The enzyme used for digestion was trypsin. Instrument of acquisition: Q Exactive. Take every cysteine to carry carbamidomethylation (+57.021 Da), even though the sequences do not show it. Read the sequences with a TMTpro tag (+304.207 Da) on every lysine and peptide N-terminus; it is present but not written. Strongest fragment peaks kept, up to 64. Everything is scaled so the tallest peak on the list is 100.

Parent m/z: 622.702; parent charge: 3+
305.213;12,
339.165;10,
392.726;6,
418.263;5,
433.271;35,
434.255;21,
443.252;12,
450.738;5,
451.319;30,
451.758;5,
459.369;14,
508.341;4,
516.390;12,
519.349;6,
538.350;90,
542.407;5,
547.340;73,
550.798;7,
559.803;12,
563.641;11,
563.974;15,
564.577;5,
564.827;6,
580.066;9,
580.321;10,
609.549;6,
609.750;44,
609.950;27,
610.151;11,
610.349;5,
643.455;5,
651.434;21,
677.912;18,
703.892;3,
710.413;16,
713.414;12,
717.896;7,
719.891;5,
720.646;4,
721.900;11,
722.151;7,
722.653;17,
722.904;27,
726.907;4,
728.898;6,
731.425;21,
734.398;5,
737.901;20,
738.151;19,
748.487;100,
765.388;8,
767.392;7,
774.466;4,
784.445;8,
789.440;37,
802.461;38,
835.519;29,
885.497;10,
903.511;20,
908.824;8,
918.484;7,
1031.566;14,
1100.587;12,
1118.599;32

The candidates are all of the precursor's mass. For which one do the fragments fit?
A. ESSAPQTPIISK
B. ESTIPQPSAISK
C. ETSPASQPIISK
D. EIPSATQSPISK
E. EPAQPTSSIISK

Answer D: EIPSATQSPISK. Per candidate, the matched b and y ions number 4 for A, 4 for B, 4 for C, 13 for D and 4 for E.

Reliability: secure, 99%
Assigned peaks: 748.487 -> y4, 538.350 -> y2, 547.340 -> b2, 802.461 -> b5, 1118.599 -> b8, 451.319 -> y1, 835.519 -> y5, 434.255 -> b1, 731.425 -> b4, 651.434 -> y3, 903.511 -> b6, 1031.566 -> b7, 713.414 -> b4-18, 305.213 -> tag ion, 1100.587 -> b8-18, 885.497 -> b6-18, 784.445 -> b5-18, 519.349 -> a2, 418.263 -> y5^2, 774.466 -> a5